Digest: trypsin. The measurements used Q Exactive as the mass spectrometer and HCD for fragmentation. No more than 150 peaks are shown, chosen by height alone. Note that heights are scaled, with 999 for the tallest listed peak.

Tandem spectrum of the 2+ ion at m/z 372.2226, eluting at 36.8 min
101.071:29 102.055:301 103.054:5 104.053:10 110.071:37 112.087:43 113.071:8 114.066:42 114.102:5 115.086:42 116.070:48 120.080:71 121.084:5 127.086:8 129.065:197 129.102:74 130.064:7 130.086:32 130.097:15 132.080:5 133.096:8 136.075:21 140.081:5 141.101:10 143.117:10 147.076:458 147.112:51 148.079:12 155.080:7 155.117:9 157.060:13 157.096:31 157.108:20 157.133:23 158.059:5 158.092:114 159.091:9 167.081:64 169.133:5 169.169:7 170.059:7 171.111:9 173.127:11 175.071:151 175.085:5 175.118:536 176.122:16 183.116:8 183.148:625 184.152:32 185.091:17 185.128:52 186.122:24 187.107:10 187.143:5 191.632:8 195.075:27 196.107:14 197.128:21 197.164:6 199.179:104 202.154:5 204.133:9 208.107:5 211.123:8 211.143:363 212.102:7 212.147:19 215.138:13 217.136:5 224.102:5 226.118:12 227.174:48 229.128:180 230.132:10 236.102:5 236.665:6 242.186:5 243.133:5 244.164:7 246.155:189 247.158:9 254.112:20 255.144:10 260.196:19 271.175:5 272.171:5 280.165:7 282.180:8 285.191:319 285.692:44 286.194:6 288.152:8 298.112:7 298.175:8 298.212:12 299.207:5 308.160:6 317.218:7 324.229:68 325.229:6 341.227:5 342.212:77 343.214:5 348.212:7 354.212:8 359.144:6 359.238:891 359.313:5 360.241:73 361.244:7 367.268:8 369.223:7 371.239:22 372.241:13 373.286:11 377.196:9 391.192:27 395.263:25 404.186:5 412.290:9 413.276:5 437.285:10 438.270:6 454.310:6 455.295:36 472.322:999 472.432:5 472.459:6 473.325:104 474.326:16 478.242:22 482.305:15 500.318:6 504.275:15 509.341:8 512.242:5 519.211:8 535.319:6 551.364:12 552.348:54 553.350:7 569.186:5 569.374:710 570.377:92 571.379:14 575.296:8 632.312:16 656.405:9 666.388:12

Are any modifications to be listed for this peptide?
No modification to report.

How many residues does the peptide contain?
Its length is 7 residues.

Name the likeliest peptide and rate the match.
SSPLIAR
Reliability: 99%

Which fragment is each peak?
Imm-R-NH3 112.087; a2 147.076; a2 iso1 148.079; b2-H2O 157.060; internal-SP-CO 157.096; y1-H2O 157.108; internal-IA-CO 157.133; y1-NH3 158.092; internal-SP-H2O 167.081; b2 175.071; y1 175.118; y1 iso1 176.122; internal-PL-CO 183.148; internal-PL-CO iso1 184.152; internal-SP 185.091; internal-IA 185.128; internal-LI-CO 199.179; internal-PL 211.143; internal-PL iso1 212.147; internal-LI 227.174; y2-NH3 229.128; y2-NH3 iso1 230.132; y4(2+) 236.665; y2 246.155; y2 iso1 247.158; b3-H2O 254.112; internal-SPL-H2O 280.165; y5(2+) 285.191; y5(2+) iso1 285.692; y5(2+) iso2 286.194; internal-SPL 298.175; internal-LIA 298.212; internal-PLI 324.229; internal-PLI iso1 325.229; y3-H2O 341.227; y3-NH3 342.212; y3-NH3 iso1 343.214; y3 359.238; y3 iso1 360.241; y3 iso2 361.244; internal-PLIA 395.263; y4-H2O 454.310; y4-NH3 455.295; y4 472.322; y4 iso1 473.325; y4 iso2 474.326; y5-NH3 552.348; y5-NH3 iso1 553.350; y5 569.374; y5 iso1 570.377; y5 iso2 571.379; y6 656.405

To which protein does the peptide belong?
Scavenger receptor cysteine-rich domain-containing protein DMBT1 (DMBT1, Q9UGM3, Homo sapiens), residues 2073 to 2079; number of other genes with the same peptide: 1.